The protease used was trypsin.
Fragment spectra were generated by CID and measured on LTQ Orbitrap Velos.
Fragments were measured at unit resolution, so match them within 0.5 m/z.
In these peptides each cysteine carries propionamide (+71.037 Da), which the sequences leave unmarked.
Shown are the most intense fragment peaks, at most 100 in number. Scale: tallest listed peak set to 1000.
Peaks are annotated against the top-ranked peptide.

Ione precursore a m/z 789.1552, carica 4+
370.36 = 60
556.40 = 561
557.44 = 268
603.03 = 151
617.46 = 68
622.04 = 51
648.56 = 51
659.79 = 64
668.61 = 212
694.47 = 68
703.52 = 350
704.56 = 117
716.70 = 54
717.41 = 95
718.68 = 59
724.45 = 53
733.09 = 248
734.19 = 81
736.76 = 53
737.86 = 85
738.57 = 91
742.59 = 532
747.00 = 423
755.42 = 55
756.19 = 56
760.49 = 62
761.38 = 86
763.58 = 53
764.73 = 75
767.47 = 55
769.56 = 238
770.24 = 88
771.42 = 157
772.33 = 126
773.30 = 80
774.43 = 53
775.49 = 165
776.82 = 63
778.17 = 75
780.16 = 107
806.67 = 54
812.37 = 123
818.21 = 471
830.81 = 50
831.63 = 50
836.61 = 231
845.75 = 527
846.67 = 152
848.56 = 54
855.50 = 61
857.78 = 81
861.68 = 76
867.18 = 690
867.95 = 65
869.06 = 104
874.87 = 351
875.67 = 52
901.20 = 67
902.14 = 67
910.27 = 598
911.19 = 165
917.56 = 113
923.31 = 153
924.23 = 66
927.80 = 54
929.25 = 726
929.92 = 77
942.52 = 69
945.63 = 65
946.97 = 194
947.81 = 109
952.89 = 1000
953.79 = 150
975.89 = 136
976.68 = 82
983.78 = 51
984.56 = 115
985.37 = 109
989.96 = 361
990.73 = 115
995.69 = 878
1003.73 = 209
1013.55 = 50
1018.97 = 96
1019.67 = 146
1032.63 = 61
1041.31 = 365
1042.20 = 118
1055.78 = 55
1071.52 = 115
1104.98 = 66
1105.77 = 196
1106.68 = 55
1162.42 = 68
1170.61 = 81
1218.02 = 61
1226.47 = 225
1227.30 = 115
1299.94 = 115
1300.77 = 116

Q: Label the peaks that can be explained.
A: 556.40 [y5]; 703.52 [y6 +F]; 945.63 [y8 +NQ]; 845.75 [y14++]; 910.27 [y15++ +E]; 874.87 [y22+++]; 929.25 [y23+++ +Y]; 952.89 [y24+++ +A]; 1018.97 [y26+++ +AQ]; 848.56 [b8]; 603.03 [b11++ +KNN]; 668.61 [b12++ +M]; 733.09 [b13++ +E]; 984.56 [b17++]; 1041.31 [b18++ +I]; 1226.47 [b21++ +QNQ]; 867.18 [b22+++ +F]; 717.41 [b7-H2O]; 1299.94 [y11 or b22++]; 557.44 [y5 isotope]; 704.56 [y6 isotope]

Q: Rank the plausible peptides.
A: VAQAYDSIKNNMEFDKIIQNQFPAQIK (firm)

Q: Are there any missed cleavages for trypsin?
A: Missed after K9 and K16; count 2.